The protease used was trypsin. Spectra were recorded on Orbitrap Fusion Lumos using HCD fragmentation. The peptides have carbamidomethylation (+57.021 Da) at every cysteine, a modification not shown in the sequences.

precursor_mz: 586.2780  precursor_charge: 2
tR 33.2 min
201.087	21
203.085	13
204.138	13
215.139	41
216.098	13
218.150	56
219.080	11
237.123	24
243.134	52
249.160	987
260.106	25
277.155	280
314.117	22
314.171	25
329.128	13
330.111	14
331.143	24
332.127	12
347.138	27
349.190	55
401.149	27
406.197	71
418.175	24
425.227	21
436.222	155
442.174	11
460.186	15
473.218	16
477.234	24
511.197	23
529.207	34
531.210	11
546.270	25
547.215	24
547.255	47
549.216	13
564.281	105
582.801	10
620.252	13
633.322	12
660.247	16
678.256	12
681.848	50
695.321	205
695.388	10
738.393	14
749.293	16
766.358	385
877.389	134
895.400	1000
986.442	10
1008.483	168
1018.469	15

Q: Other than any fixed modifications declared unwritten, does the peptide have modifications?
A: Nope.

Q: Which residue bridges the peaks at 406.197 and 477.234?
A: The observed gap, 71.037, agrees with the residue mass of alanine (A), 71.037.

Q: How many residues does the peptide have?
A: Length: 10 residues.

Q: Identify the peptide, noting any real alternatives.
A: YLEAMQSMAK
Reliability: confident, 99%

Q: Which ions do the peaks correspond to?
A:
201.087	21 [internal-EA]
203.085	13 [internal-AM]
204.138	13 [none]
215.139	41 [internal-LE-CO]
216.098	13 [internal-QS]
218.150	56 [y2]
219.080	11 [internal-SM]
237.123	24 [none]
243.134	52 [internal-LE]
249.160	987 [a2]
260.106	25 [internal-MQ]
277.155	280 [b2]
314.117	22 [internal-EAM-H2O]
314.171	25 [internal-LEA]
329.128	13 [internal-MQS-H2O]
330.111	14 [none]
331.143	24 [internal-AMQ]
332.127	12 [internal-EAM]
347.138	27 [internal-MQS]
349.190	55 [y3]
401.149	27 [none]
406.197	71 [b3]
418.175	24 [internal-AMQS]
425.227	21 [none]
436.222	155 [y4]
442.174	11 [none]
460.186	15 [internal-EAMQ]
473.218	16 [none]
477.234	24 [b4]
511.197	23 [none]
529.207	34 [none]
531.210	11 [none]
546.270	25 [y5-H2O]
547.215	24 [none]
547.255	47 [y5-NH3]
549.216	13 [none]
564.281	105 [y5]
582.801	10 [none]
620.252	13 [none]
633.322	12 [none]
660.247	16 [none]
678.256	12 [none]
681.848	50 [none]
695.321	205 [y6]
695.388	10 [none]
738.393	14 [none]
749.293	16 [none]
766.358	385 [y7]
877.389	134 [y8-H2O]
895.400	1000 [y8]
986.442	10 [none]
1008.483	168 [y9]
1018.469	15 [none]

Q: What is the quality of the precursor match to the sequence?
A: The m/z calculates to 586.2779, so the error is +0.1 ppm.

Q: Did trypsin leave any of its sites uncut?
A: Zero.